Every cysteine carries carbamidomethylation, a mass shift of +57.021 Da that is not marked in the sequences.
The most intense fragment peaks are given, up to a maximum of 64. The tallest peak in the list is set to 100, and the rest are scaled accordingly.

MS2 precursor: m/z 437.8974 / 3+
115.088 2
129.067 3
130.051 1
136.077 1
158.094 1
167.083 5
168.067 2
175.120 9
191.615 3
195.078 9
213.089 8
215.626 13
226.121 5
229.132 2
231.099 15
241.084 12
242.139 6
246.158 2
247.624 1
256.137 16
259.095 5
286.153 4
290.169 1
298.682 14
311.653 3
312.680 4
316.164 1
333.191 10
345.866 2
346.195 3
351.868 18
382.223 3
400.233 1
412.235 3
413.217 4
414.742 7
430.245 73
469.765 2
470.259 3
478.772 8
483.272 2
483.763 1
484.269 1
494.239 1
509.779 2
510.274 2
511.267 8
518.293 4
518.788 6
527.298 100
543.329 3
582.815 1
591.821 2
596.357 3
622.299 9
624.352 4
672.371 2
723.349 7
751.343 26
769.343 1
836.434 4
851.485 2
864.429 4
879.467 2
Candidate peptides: {"EEPQRELPSAR": "99%"}
Precursor error: +9.5 ppm | Cleavages seen: 10 of 10 | Species: Homo sapiens | Order not shown by the fragments: none
Fragment annotation:
- y9²⁺, 527.298
- y4, 430.245
- b6-H2O, 751.343
- y9³⁺, 351.868
- a2, 231.099
- y4²⁺, 215.626
- b2-H2O, 241.084
- y3, 333.191
- y1, 175.120
- b5-H2O, 622.299
- y8²⁺, 478.772
- int. EPQR, 511.267
- y7²⁺, 414.742
- y9-NH3²⁺, 518.788
- int. PQ, 226.121
- b2, 259.095
- y9-H2O²⁺, 518.293
- int. PQREL, 624.352
- y4-NH3, 413.217
- int. RE, 286.153
- b7-H2O, 864.429
- int. PQR, 382.223
- y5, 543.329
- b5-H2O²⁺, 311.653
- y4-H2O, 412.235
- y8-NH3²⁺, 470.259
- y6, 672.371
- y8-H2O²⁺, 469.765
- y2, 246.158
- y10²⁺, 591.821
- y2-NH3, 229.132
- y1-NH3, 158.094
- y10-H2O²⁺, 582.815
- y3-NH3, 316.164

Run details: Biological source: Homo sapiens. Fragmentation used: HCD.